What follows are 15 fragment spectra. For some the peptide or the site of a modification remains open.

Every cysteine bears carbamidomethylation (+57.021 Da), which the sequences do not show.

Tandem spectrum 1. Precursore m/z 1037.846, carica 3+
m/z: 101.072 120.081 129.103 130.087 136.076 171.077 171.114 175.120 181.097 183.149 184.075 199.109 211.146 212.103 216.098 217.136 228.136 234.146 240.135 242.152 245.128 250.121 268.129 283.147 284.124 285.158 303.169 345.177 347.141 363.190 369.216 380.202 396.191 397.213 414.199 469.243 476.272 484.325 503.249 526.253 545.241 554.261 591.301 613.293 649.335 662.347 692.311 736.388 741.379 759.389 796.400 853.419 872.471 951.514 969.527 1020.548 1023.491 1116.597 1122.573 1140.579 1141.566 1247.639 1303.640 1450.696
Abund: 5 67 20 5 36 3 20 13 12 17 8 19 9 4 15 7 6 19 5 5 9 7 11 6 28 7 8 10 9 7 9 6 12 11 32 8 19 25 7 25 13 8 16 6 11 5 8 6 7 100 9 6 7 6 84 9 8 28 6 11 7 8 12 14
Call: KQSASFFGTSVYFPTSQMFPLPADLESK with an M+1 precursor
Confidence: secure
Alternative assignments: -
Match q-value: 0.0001
Protein match: CENP-V/GFA domain-containing protein (NCU06301, Q7SAC9)
Organism: Neurospora crassa
Assignments: 234.15 -> y2; 363.19 -> y3; 476.27 -> y4; 591.30 -> y5; 662.35 -> y6; 759.39 -> y7; 380.20 -> y7^2; 872.47 -> y8; 969.53 -> y9; 1116.60 -> y10; 1247.64 -> y11; 649.34 -> b6; 796.40 -> b7; 853.42 -> b8; 1140.58 -> b11; 1303.64 -> b12; 1450.70 -> b13; 129.10 -> y1-18; 130.09 -> y1-17; 345.18 -> y3-18; 741.38 -> y7-18; 951.51 -> y9-18; 240.14 -> b2-17; 120.08 -> b2-18^2; 397.21 -> b4-18; 1023.49 -> b10-18; 1122.57 -> b11-18; 171.11 -> int PT-28; 181.10 -> int PT-18; 183.15 -> int PL-28; 199.11 -> int PT; 211.15 -> int PL; 216.10 -> int QS; 217.14 -> int FP-28; 245.13 -> int FP; 284.12 -> int PAD; 347.14 -> int SQM; 414.20 -> int PTSQ; 526.25 -> int PADLE; 545.24 -> int PTSQM; 692.31 -> int PTSQMF; 101.07 -> Q immonium; 136.08 -> Y immonium

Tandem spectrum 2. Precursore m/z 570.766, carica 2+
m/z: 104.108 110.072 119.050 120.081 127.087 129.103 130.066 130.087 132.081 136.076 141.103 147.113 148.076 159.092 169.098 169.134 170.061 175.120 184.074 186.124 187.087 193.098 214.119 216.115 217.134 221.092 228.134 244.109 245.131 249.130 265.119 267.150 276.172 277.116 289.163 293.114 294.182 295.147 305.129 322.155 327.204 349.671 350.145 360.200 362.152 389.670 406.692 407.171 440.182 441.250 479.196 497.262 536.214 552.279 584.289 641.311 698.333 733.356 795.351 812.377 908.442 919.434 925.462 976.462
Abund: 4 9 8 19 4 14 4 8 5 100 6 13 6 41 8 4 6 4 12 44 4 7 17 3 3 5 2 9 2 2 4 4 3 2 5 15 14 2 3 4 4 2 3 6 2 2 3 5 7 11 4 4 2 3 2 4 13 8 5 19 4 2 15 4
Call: YGWYEFFK with an M+1 precursor
Confidence: secure
Alternative assignments: -
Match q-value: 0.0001
Protein match: Mitochondrial phosphate carrier protein 2 (NCU07465, V5IPW8)
Organism: Neurospora crassa
Assignments: 147.11 -> y1; 294.18 -> y2; 441.25 -> y3; 733.36 -> y5; 919.43 -> y6; 976.46 -> y7; 221.09 -> b2; 407.17 -> b3; 129.10 -> y1-18; 130.09 -> y1-17; 276.17 -> y2-18; 552.28 -> y4-18; 193.10 -> a2; 216.12 -> int GW-28; 244.11 -> int GW; 265.12 -> int YE-28; 267.15 -> int FF-28; 277.12 -> int EF; 293.11 -> int YE; 295.15 -> int FF; 440.18 -> int YEF; 479.20 -> int WYE; 536.21 -> int GWYE; 120.08 -> F immonium; 136.08 -> Y immonium; 159.09 -> W immonium

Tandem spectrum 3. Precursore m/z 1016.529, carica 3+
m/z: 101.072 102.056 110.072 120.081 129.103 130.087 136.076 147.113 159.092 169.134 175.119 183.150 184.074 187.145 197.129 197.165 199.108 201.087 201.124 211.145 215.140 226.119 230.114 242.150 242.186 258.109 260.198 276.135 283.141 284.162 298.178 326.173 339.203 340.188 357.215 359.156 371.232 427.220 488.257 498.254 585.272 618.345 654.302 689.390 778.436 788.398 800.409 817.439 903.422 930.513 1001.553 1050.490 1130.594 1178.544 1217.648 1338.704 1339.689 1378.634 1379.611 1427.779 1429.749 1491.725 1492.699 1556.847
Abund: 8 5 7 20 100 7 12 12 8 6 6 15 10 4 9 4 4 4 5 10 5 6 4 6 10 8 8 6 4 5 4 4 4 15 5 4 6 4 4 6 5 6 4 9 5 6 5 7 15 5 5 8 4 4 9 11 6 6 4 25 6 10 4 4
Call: KLDMNSVDFQEAIKPISEAIQATQEIK with an M+1 precursor
Confidence: secure
Alternative assignments: -
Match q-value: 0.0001
Protein match: Adenylyl cyclase-associated protein (NCU08008, Q7SAN3)
Organism: Neurospora crassa
Assignments: 147.11 -> y1; 260.20 -> y2; 618.35 -> y5; 689.39 -> y6; 817.44 -> y7; 930.51 -> y8; 1001.55 -> y9; 1130.59 -> y10; 1217.65 -> y11; 1427.78 -> y13; 778.44 -> y14^2; 242.19 -> b2; 357.22 -> b3; 488.26 -> b4; 788.40 -> b7; 903.42 -> b8; 1050.49 -> b9; 1178.54 -> b10; 654.30 -> b11^2; 1378.63 -> b12; 1491.73 -> b13; 129.10 -> y1-18; 130.09 -> y1-17; 371.23 -> y3-18; 800.41 -> y7-17; 339.20 -> b3-18; 340.19 -> b3-17; 585.27 -> b5-17; 183.15 -> int PI-28; 201.09 -> int EA; 201.12 -> int IS; 211.15 -> int PI; 230.11 -> int TQ; 242.15 -> int IQ; 258.11 -> int QE; 276.14 -> int FQ; 298.18 -> int PIS; 359.16 -> int TQE; 427.22 -> int PISE; 498.25 -> int PISEA; 101.07 -> Q immonium; 102.06 -> E immonium; 120.08 -> F immonium

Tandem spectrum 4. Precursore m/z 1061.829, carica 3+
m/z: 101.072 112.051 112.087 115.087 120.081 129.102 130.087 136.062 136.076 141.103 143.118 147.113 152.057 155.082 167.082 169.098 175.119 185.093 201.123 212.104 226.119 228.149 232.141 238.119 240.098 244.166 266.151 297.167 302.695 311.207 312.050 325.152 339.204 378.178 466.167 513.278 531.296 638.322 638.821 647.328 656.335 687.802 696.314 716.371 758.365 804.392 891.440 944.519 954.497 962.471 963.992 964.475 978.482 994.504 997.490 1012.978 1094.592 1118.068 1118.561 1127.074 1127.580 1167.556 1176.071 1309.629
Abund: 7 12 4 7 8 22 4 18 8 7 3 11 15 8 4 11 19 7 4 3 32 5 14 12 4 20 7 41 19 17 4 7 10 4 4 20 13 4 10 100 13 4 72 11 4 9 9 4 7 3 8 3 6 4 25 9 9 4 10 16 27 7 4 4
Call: ASS[Phospho]PAPGAIPPAPVSPTS[Phospho]KPSYAPGHSPPGSR with an M+1 precursor
Confidence: uncertain
Alternative assignments: ASS[Phospho]PAPGAIPPAPVS[Phospho]PTSKPSYAPGHSPPGSR with an M+1 precursor (outside chance); AS[Phospho]SPAPGAIPPAPVSPTS[Phospho]KPSYAPGHSPPGSR with an M+1 precursor (outside chance); ASS[Phospho]PAPGAIPPAPVSPT[Phospho]SKPSYAPGHSPPGSR with an M+1 precursor (outside chance)
The fragments leave the site open.
Assignments under the best match: 175.12 -> y1; 513.28 -> y5; 891.44 -> y9; 962.47 -> y10; 1309.63 -> y13; 1176.07 -> y23^2; 804.39 -> y16-98^2; 994.50 -> y20-98^2; 1127.07 -> y23-98^2; 1167.56 -> y23-17^2; 325.15 -> b4-98; 112.09 -> R-17 immonium; 136.08 -> Y immonium; 1127.58 -> y23-98^2 iso1

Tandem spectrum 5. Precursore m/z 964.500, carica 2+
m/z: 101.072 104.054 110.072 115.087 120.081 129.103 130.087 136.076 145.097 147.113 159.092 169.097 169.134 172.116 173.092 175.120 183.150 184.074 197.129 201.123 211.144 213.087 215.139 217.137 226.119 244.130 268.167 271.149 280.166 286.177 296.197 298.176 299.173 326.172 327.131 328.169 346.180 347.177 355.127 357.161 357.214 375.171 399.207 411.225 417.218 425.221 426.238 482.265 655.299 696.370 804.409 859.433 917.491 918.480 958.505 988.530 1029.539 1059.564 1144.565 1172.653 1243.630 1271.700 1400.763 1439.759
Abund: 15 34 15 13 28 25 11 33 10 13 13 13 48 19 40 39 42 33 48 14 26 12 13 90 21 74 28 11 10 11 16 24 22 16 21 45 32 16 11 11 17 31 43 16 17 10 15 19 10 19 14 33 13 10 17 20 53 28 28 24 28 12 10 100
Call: MITAAPVVDAVYSSLFSR with an M+1 precursor
Confidence: secure
Alternative assignments: -
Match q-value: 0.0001
Protein match: RNA splicing factor Pad-1 (Pad-1, Q7RVN7)
Organism: Neurospora crassa
Assignments: 175.12 -> y1; 696.37 -> y6; 859.43 -> y7; 958.51 -> y8; 1029.54 -> y9; 1144.57 -> y10; 1243.63 -> y11; 1439.76 -> y13; 346.18 -> b3; 417.22 -> b4; 328.17 -> b3-18; 399.21 -> b4-18; 217.14 -> a2; 226.12 -> int TAA-18; 244.13 -> int TAA; 268.17 -> int APV; 286.18 -> int ITA; 296.20 -> int PVV; 357.21 -> int ITAA; 411.23 -> int PVVD; 482.27 -> int PVVDA; 104.05 -> M immonium; 120.08 -> F immonium; 136.08 -> Y immonium

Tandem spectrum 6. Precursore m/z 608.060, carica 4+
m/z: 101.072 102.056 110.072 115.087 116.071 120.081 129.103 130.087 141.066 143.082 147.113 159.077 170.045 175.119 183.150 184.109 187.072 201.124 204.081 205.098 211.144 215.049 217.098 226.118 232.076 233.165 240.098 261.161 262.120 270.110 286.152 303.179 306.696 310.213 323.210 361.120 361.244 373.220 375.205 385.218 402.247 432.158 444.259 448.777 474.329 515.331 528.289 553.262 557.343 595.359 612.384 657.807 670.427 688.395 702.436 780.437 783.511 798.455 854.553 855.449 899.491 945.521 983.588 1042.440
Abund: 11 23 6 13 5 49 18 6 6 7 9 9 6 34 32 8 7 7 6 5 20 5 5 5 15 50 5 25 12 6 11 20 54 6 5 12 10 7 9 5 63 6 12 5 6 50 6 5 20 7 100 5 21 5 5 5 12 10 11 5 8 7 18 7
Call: IFNPPKDDMKDDITGEPLVQR with an M+1 precursor
Confidence: probable
Alternative assignments: -
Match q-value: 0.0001
Protein match: Adenylate kinase (adk-1, Q9HE76)
Organism: Neurospora crassa
Assignments: 175.12 -> y1; 303.18 -> y2; 402.25 -> y3; 515.33 -> y4; 612.38 -> y5; 306.70 -> y5^2; 798.46 -> y7; 899.49 -> y8; 261.16 -> b2; 375.21 -> b3; 286.15 -> y2-17; 385.22 -> y3-17; 595.36 -> y5-17; 780.44 -> y7-18; 233.17 -> a2; 141.07 -> int TG-18; 159.08 -> int TG; 183.15 -> int PL-28; 187.07 -> int GE; 211.14 -> int PL; 262.12 -> int FN; 310.21 -> int PLV; 323.21 -> int PPK; 553.26 -> int PPKDD; 101.07 -> Q immonium; 102.06 -> E immonium; 120.08 -> F immonium

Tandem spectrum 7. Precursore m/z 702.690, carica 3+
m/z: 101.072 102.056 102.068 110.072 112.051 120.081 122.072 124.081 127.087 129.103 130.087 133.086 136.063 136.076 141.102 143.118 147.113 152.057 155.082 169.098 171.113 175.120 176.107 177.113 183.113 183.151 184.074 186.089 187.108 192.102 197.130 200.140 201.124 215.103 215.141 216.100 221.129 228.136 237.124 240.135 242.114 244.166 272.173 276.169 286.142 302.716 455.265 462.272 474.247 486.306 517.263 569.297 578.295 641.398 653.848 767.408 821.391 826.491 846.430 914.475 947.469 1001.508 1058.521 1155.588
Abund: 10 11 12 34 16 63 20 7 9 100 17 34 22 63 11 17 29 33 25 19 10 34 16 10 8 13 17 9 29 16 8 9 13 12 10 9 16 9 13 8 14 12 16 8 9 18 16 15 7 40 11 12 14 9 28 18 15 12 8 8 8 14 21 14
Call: SFTRLDPPST[Phospho]PPDITRPK with an M+1 precursor
Confidence: favoured
Alternative assignments: -
Assignments: 147.11 -> y1; 244.17 -> y2; 462.27 -> y8^2; 914.48 -> b8; 1001.51 -> b9; 129.10 -> y1-18; 130.09 -> y1-17; 474.25 -> b4-18; 120.08 -> F immonium

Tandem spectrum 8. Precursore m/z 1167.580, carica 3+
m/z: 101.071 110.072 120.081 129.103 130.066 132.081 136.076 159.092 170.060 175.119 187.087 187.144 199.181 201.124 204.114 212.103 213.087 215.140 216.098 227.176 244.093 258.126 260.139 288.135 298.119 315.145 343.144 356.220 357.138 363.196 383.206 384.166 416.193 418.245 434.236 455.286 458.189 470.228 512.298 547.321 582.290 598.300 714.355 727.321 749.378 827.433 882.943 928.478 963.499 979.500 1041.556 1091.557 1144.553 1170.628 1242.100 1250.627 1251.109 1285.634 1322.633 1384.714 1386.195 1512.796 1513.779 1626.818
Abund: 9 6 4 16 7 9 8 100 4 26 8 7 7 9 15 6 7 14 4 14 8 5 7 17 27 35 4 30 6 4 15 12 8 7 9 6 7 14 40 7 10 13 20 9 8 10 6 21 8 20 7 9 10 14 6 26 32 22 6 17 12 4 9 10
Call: LTWQSIGN[Deamidated]VPDMGMTQLNKVDEITISDSHLR with an M+1 precursor
Confidence: uncertain
Alternative assignments: LTWQSIGNVPDMGMTQLNKVDEITISDSHLR with an M+2 precursor (outside chance); LTWQSIGNVPDMGMTQLN[Deamidated]KVDEITISDSHLR with an M+1 precursor (outside chance)
The 1 Da shift has two readings: isotope or deamidation.
Protein match: Clock-controlled gene-15 (ccg-15, Q1K6S6)
Organism: Neurospora crassa
Assignments under the best match: 175.12 -> y1; 512.30 -> y4; 714.36 -> y6; 827.43 -> y7; 928.48 -> y8; 1041.56 -> y9; 1170.63 -> y10; 1285.63 -> y11; 1384.71 -> y12; 1512.80 -> y13; 1626.82 -> y14; 1144.55 -> y20^2; 1250.63 -> y22^2; 1386.20 -> y25^2; 215.14 -> b2; 1242.10 -> y22-17^2; 383.21 -> b3-18; 598.30 -> b5-18; 187.14 -> a2; 201.12 -> int SI; 213.09 -> int PD; 216.10 -> int QS; 260.14 -> int TW-28; 288.14 -> int TW; 315.15 -> int WQ; 416.19 -> int TWQ; 101.07 -> Q immonium; 110.07 -> H immonium; 159.09 -> W immonium

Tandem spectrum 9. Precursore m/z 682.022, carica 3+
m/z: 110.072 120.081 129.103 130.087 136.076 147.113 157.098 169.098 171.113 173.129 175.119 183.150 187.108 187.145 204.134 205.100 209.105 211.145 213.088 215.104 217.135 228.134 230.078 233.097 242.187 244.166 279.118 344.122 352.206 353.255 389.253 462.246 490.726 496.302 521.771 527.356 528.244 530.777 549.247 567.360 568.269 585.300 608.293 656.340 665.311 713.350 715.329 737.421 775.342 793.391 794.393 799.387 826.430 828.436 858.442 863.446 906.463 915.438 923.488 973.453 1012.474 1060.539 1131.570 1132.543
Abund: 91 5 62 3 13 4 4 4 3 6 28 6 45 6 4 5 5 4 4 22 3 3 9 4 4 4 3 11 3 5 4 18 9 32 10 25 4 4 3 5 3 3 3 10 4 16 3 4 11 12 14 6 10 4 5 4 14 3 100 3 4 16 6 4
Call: DVIKDNNLAHPLCQHLR with an M+1 precursor
Confidence: secure
Alternative assignments: -
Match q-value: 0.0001
Protein match: Glycogen debranching enzyme (NCU00743, Q7SED5)
Organism: Neurospora crassa
Assignments: 175.12 -> y1; 713.35 -> y5; 826.43 -> y6; 923.49 -> y7; 462.25 -> y7^2; 1060.54 -> y8; 530.78 -> y8^2; 1131.57 -> y9; 794.39 -> y13^2; 858.44 -> y14^2; 215.10 -> b2; 799.39 -> b7; 906.46 -> y7-17; 187.11 -> a2; 183.15 -> int PL-28; 209.11 -> int AH; 211.15 -> int PL; 228.13 -> int NL; 230.08 -> int DN; 242.19 -> int IK; 344.12 -> int DNN; 110.07 -> H immonium

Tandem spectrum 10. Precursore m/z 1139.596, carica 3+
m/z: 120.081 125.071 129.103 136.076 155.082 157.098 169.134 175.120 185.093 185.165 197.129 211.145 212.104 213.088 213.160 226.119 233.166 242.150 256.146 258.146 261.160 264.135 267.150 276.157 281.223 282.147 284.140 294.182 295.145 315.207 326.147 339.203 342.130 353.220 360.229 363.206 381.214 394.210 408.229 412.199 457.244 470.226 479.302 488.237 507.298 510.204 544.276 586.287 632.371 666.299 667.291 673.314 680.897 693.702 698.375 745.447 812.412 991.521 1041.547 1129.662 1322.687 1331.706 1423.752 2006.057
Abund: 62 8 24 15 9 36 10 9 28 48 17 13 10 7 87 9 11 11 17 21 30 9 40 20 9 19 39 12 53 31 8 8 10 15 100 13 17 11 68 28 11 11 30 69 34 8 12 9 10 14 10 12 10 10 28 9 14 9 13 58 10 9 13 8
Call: VIFFLPWQGNTIAGTTDEPATITKNPLPDEK with an M+3 precursor
Confidence: favoured
Alternative assignments: VIFFLPWQGN[Deamidated]TIAGTTDEPATITKNPLPDEK with an M+2 precursor (outside chance)
The 1 Da shift has two readings: isotope or deamidation.
Protein match: glycerol-3-phosphate dehydrogenase (NCU05454, F5HHQ6)
Organism: Neurospora crassa
Assignments under the best match: 276.16 -> y2; 488.24 -> y4; 698.38 -> y6; 812.41 -> y7; 1041.55 -> y9; 213.16 -> b2; 360.23 -> b3; 507.30 -> b4; 129.10 -> y1-18; 258.15 -> y2-18; 470.23 -> y4-18; 185.17 -> a2; 479.30 -> a4; 242.15 -> int IAG; 342.13 -> int DEP; 408.23 -> int IFF; 412.20 -> int PWQ; 120.08 -> F immonium

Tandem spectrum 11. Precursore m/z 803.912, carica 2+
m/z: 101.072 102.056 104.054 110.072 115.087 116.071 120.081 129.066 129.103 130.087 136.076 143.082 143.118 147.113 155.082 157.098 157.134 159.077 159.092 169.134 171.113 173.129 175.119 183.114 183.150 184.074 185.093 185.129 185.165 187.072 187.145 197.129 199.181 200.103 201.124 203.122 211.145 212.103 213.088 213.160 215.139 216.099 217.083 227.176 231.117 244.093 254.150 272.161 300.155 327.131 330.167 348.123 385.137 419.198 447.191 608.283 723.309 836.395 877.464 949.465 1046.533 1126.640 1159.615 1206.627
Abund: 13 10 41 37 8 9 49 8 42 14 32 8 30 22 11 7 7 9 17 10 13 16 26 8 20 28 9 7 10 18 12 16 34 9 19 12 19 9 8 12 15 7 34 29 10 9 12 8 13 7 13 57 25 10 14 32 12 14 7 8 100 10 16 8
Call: TDMVLPLLDVCSSR with an M+1 precursor
Confidence: probable
Alternative assignments: -
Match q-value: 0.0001
Protein match: Nuclear import and export protein Msn5 (NCU02387, Q7S4P7)
Organism: Neurospora crassa
Assignments: 175.12 -> y1; 608.28 -> y5; 723.31 -> y6; 836.40 -> y7; 1046.53 -> y9; 1159.62 -> y10; 217.08 -> b2; 348.12 -> b3; 447.19 -> b4; 419.20 -> a4; 104.05 -> M immonium

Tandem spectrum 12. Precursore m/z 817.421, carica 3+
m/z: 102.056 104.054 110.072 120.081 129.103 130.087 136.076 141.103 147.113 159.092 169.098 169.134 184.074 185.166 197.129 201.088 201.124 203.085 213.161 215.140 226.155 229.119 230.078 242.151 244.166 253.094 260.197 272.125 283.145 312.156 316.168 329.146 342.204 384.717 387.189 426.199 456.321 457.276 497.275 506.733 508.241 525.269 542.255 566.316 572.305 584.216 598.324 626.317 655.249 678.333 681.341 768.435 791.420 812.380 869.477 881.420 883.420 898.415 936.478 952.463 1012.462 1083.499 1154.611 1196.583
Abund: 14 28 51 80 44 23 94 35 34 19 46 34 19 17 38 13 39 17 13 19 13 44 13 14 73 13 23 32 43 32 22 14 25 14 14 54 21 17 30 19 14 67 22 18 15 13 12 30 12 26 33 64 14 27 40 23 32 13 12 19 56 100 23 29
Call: MALIHDMAEALVGDITPVDNVPK with an M+1 precursor
Confidence: secure
Alternative assignments: -
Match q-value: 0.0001
Protein match: 5'-deoxynucleotidase (NCU04470, Q7RYD7)
Organism: Neurospora crassa
Assignments: 147.11 -> y1; 244.17 -> y2; 457.28 -> y4; 572.31 -> y5; 768.44 -> y7; 384.72 -> y7^2; 869.48 -> y8; 1154.61 -> y11; 203.09 -> b2; 316.17 -> b3; 566.32 -> b5; 681.34 -> b6; 812.38 -> b7; 883.42 -> b8; 1012.46 -> b9; 506.73 -> b9^2; 1083.50 -> b10; 542.26 -> b10^2; 1196.58 -> b11; 129.10 -> y1-18; 130.09 -> y1-17; 226.16 -> y2-18; 272.13 -> int AEA; 312.16 -> int PVD; 329.15 -> int VDN; 387.19 -> int GDIT; 426.20 -> int PVDN; 525.27 -> int PVDNV; 102.06 -> E immonium; 104.05 -> M immonium; 110.07 -> H immonium

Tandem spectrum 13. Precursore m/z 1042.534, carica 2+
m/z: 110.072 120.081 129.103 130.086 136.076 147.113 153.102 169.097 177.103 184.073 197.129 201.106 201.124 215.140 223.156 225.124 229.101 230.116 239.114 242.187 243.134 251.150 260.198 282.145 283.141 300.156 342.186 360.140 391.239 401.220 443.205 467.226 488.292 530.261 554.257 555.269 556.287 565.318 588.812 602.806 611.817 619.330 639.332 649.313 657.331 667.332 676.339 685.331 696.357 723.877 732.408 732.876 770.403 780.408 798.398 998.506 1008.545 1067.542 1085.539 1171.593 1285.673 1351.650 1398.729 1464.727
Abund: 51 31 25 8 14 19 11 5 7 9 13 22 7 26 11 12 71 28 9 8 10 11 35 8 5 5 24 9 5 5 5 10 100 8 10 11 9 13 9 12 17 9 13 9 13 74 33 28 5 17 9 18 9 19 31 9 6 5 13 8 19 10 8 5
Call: EIGFTHISLSHELMPMIK with an M+1 precursor
Confidence: secure
Alternative assignments: -
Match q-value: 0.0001
Protein match: 5-oxoprolinase (NCU04569, V5INS7)
Organism: Neurospora crassa
Assignments: 147.11 -> y1; 260.20 -> y2; 391.24 -> y3; 488.29 -> y4; 619.33 -> y5; 732.41 -> y6; 998.51 -> y8; 1085.54 -> y9; 1285.67 -> y11; 1398.73 -> y12; 243.13 -> b2; 300.16 -> b3; 685.33 -> b6; 611.82 -> b11^2; 1351.65 -> b12; 676.34 -> b12^2; 1464.73 -> b13; 732.88 -> b13^2; 798.40 -> b14^2; 129.10 -> y1-18; 130.09 -> y1-17; 242.19 -> y2-18; 225.12 -> b2-18; 282.15 -> b3-18; 530.26 -> b5-18; 667.33 -> b6-18; 780.41 -> b7-18; 1067.54 -> b10-18; 602.81 -> b11-18^2; 723.88 -> b13-18^2; 215.14 -> a2; 657.33 -> a6; 201.11 -> int MP-28; 201.12 -> int IS; 223.16 -> int HI-28; 229.10 -> int MP; 239.11 -> int TH; 251.15 -> int HI; 342.19 -> int LMP; 360.14 -> int MPM; 443.21 -> int GFTH; 467.23 -> int LSHE; 110.07 -> H immonium; 120.08 -> F immonium

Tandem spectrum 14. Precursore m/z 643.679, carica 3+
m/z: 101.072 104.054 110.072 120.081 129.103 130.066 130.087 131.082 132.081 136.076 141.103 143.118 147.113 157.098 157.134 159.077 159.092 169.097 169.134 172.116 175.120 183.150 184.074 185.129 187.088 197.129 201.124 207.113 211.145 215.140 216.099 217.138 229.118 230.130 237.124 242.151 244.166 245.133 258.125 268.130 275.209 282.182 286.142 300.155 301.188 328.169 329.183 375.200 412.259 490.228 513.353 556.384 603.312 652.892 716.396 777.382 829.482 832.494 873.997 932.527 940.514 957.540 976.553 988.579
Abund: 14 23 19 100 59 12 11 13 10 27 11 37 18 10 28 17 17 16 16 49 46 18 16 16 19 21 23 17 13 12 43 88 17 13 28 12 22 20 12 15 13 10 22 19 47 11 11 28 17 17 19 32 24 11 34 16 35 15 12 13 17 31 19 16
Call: MITYPSTFGVFEPAIKK
Confidence: probable
Alternative assignments: -
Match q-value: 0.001
Protein match: Glycine cleavage system P protein (NCU02475, Q7SG89)
Organism: Neurospora crassa
Assignments: 147.11 -> y1; 275.21 -> y2; 556.38 -> y5; 832.49 -> y7; 988.58 -> y9; 245.13 -> b2; 129.10 -> y1-18; 130.09 -> y1-17; 328.17 -> b3-18; 217.14 -> a2; 268.13 -> int PST-18; 282.18 -> int PAI; 286.14 -> int PST; 490.23 -> int PSTFG; 104.05 -> M immonium; 120.08 -> F immonium; 136.08 -> Y immonium

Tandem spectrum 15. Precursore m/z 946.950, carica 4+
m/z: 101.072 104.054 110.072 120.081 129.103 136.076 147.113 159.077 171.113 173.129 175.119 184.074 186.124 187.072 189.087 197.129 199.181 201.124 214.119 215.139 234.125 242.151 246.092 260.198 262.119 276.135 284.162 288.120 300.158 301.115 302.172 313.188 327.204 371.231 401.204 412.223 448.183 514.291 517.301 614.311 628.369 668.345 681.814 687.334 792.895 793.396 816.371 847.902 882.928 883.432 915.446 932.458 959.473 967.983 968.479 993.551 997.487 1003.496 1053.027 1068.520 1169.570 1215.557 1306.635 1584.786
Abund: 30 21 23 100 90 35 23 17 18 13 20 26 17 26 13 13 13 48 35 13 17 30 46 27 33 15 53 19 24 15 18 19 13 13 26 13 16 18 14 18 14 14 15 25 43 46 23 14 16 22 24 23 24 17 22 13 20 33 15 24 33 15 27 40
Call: DIKQESDVGENFQSTVAAVASTAQHTASETYEQLK with an M+2 precursor
Confidence: favoured
Alternative assignments: DIKQESDVGENFQ[Deamidated]STVAAVASTAQHTASETYEQLK with an M+1 precursor (outside chance)
The 1 Da shift has two readings: isotope or deamidation.
Protein match: MSP domain-containing protein (NCU08956, Q1K6L0)
Organism: Neurospora crassa
Assignments under the best match: 147.11 -> y1; 260.20 -> y2; 517.30 -> y4; 997.49 -> y8; 1068.52 -> y9; 1169.57 -> y10; 1306.64 -> y11; 882.93 -> y16^2; 932.46 -> y17^2; 967.98 -> y18^2; 1003.50 -> y19^2; 1053.03 -> y20^2; 614.31 -> b5; 816.37 -> b7; 915.45 -> b8; 1215.56 -> b11; 681.81 -> b12^2; 129.10 -> y1-18; 371.23 -> y3-17; 959.47 -> y18-17^2; 201.12 -> a2; 242.15 -> int VAA; 288.12 -> int ASE; 301.12 -> int GEN; 313.19 -> int AAVA; 448.18 -> int GENF; 101.07 -> Q immonium; 110.07 -> H immonium; 120.08 -> F immonium; 136.08 -> Y immonium; 883.43 -> y16^2 iso1; 968.48 -> y18^2 iso1

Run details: Species: Neurospora crassa. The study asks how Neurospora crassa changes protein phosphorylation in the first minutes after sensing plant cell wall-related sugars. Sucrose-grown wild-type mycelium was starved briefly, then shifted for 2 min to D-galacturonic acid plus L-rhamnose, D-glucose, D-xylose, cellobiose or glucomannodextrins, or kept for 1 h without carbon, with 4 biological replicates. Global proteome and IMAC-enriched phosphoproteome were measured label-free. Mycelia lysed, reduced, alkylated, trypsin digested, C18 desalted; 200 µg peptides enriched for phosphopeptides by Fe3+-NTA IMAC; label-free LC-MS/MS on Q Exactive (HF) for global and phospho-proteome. Digestion: trypsin.